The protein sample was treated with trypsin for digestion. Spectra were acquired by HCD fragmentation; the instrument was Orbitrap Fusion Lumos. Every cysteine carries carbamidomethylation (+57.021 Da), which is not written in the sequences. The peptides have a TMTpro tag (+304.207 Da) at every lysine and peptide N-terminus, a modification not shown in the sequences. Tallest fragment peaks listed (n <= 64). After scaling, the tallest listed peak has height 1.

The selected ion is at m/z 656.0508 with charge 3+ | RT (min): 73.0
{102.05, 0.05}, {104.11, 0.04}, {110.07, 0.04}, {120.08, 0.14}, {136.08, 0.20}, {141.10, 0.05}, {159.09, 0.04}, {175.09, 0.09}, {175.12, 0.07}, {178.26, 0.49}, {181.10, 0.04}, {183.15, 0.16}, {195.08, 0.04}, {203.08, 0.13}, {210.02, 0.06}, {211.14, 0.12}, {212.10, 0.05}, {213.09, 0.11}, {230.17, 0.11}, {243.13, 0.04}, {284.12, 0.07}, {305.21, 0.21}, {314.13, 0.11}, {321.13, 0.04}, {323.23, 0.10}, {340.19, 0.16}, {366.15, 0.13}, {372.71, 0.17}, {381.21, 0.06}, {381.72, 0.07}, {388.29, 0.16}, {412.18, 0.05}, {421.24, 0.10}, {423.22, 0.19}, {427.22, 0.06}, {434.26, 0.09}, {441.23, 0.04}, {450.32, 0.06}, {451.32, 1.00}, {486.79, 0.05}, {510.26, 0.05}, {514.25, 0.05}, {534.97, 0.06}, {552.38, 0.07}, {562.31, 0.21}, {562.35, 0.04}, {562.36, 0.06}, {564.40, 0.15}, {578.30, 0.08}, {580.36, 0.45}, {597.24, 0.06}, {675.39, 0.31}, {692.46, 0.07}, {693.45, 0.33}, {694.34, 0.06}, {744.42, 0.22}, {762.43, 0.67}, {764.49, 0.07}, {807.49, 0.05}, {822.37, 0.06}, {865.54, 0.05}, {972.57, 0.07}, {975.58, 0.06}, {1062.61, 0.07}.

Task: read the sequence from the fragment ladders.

For precursor m/z 656.0508 and charge 3+: neutral mass 1965.131 Da.

y ladder, starting at 19.018 for water plus a proton, read from the C-terminus:
y1 451.32: +432.30 = K(+304.21)
y2 580.36: +129.04 = E
y3 693.45: +113.09 = L/I
y4 764.49: +71.04 = A
y5 865.54: +101.05 = T
What is left from the last y ion to MH+: 1100.60 = a gap, left open

From the N-terminus, the b series, with one proton (1.007) as its origin:
b1 434.26: +433.25 = E with the terminal +304.21
b2 562.31: +128.05 = Q
b3 675.39: +113.08 = L/I
b4 762.43: +87.04 = S
b6 972.57: +210.14 = a gap, perhaps L/I + P

Between the cleavages of b 972.57 and y 865.54, by the precursor mass: 129.04 = E

These singly charged ions give only part of the sequence: EQLS{210.14}ETALEK. L stands for leucine or isoleucine, which have the same mass.

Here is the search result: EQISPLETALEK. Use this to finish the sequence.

210.14 = PL (calculated 210.137)
Peptide mass: 1965.128 Da (calculated).

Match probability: 0.99
Ion assignments: 102.05 Imm-E | 183.15 int PL-CO | 211.14 int PL | 243.13 int LE | 305.21 whole tag | 340.19 int PLE | 427.22 int SPLE | 434.26 b1+ | 441.23 int PLET | 451.32 y1+ | 562.31 b2+ | 562.35 y2-H2O+ | 580.36 y2+ | 675.39 b3+ | 693.45 y3+ | 744.42 b4-H2O+ | 762.43 b4+ | 764.49 y4+ | 865.54 y5+ | 972.57 b6+